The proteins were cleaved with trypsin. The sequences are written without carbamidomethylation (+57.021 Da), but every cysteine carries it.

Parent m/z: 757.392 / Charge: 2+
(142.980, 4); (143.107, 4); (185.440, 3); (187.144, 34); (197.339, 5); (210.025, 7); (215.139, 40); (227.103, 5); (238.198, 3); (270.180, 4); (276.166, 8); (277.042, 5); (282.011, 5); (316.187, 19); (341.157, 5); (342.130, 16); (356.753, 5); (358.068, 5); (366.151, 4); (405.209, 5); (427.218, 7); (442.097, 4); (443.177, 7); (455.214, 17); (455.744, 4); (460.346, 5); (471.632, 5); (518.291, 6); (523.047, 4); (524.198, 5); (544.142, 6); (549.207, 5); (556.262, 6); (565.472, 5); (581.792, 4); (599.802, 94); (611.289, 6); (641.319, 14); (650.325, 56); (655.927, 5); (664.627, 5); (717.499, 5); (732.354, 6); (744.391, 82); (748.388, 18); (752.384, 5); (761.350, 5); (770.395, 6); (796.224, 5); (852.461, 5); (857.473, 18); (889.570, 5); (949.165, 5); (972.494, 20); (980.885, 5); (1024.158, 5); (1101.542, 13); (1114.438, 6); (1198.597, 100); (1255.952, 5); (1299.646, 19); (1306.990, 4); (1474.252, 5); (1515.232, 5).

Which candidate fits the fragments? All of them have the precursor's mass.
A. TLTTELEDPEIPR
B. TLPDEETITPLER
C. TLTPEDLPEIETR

Candidate C. Matching the b and y ions to the spectrum gives 6 for A, 5 for B and 14 for C.

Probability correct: 99%
Ions assigned: y10 = 1198.597, y10++ = 599.802, y6 = 744.391, y11++ = 650.325, b2 = 215.139, a2 = 187.144, y8 = 972.494, b3 = 316.187, y11 = 1299.646, parent-H2O++ = 748.388, y7 = 857.473, PEDL internal = 455.214, PED internal = 342.130, y11-H2O++ = 641.319, y9 = 1101.542, y2 = 276.166, TPED internal = 443.177, y4 = 518.291, b7 = 770.395, y3 = 405.209, b7-H2O = 752.384, PE internal = 227.103